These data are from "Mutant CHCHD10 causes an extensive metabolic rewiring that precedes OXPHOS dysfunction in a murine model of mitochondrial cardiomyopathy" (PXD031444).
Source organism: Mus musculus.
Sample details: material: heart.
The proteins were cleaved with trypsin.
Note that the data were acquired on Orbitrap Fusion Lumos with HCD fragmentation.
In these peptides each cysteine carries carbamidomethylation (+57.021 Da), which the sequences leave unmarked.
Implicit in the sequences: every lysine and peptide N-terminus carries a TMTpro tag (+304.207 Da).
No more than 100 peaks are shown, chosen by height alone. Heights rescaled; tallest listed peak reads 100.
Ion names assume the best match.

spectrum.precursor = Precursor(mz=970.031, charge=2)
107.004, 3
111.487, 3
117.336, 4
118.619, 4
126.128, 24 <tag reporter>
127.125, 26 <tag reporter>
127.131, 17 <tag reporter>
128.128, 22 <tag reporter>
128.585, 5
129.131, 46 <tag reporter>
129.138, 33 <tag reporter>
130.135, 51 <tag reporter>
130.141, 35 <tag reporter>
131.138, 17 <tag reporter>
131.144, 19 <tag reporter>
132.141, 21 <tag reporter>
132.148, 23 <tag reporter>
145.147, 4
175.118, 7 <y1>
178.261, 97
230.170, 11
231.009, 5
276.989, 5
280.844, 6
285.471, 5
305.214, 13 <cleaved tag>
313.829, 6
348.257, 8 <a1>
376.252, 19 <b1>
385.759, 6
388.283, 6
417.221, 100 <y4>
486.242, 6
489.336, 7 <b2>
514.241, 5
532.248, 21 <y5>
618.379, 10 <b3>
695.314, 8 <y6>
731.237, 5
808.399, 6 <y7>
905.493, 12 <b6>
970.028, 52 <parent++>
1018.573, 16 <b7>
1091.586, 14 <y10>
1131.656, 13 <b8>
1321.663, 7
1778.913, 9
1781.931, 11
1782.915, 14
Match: ALETEGLLLYN[Deamidated]GNAR, almost certain, 99%
Mods: deamidation on N11 | Formula: C79[13C]7H140N20[15N]2O28 | Monoisotopic mass: 1938.0383 Da | Intensity explained: 74% | Bond coverage: 11 of 14 | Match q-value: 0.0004 | Source protein: Agrin (Agrn, A2ASQ1) | Protein positions: 1284-1298 | Stretches of unproven order: T4-E5, G12-A14